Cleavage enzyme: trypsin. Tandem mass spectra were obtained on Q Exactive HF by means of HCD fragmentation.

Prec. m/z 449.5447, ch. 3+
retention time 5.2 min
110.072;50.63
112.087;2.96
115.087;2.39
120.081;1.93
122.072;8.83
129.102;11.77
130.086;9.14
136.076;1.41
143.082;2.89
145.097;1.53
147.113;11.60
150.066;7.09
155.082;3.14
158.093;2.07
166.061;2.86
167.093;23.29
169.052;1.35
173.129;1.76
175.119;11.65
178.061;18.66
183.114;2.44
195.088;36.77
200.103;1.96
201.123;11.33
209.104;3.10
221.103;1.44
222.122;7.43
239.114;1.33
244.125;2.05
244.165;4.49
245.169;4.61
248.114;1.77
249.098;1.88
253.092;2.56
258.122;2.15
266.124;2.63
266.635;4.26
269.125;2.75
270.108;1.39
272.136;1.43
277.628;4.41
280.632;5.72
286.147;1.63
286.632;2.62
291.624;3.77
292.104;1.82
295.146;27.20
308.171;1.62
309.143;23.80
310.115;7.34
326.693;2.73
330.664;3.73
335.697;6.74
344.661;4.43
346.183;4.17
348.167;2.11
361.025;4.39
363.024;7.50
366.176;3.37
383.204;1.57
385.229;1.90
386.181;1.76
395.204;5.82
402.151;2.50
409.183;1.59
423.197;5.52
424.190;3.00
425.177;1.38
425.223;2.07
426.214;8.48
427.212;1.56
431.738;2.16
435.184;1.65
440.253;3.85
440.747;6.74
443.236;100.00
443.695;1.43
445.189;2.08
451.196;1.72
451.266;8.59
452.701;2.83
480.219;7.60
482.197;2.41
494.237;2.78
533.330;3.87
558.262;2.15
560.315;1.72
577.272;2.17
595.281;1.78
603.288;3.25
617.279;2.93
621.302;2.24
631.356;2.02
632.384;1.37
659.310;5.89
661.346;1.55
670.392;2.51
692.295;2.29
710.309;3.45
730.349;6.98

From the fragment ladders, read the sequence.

The precursor has m/z 449.5447 and charge 3+, which gives a neutral mass of 1345.612 Da.

y ions: C-terminus first, starting mass water plus a proton (19.018):
y1 175.119: +156.101 = R
y3 346.183: +171.064 = a gap (could be G + N, in either order)
y4 443.236: +97.053 = P
y5 558.262: +115.026 = D
y6 659.310: +101.048 = T
y7 730.349: +71.039 = A
MH+ exceeds the last y ion by 616.27, corresponding to residues not identified by this step

Reading from the N-terminal end, the b series starts at a proton (1.007):
b2 195.088: +194.081 = a gap (could be G + H, in either order)
b3 310.115: +115.027 = D
b4 423.197: +113.082 = L/I
b5 480.219: +57.022 = G
b6 617.279: +137.060 = H

Partial sequence: [gap 194.081]DLGHATDP[gap 171.064]R. L = Leu or Ile.

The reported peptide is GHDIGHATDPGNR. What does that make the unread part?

GH weighs 194.080, for the gap of 194.081.
GN weighs 171.064, for the gap of 171.064.
The whole peptide comes to 1345.612 Da, against 1345.612 measured.

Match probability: 99%
Fragment matches: imm H 110.072, imm R-NH3 112.087, internal PG 155.082, y1-NH3 158.093, a2 167.093, y1 175.119, b2 195.088, internal HA 209.104, y4(2+) 222.122, internal HD 253.092, internal GHA 266.124, internal PGN 269.125, internal DPG 270.108, y2-NH3 272.136, b3-H2O 292.104, internal IGH 308.171, b6(2+) 309.143, b3 310.115, b7(2+) 344.661, y3 346.183, internal HDI 366.176, b8-H2O(2+) 386.181, a4 395.204, b4 423.197, internal HATD 425.177, y4-H2O 425.223, y4-NH3 426.214, y4 443.236, b9-H2O(2+) 443.695, b9(2+) 452.701, b5 480.219, y5 558.262, b6 617.279, y6 659.310, y7 730.349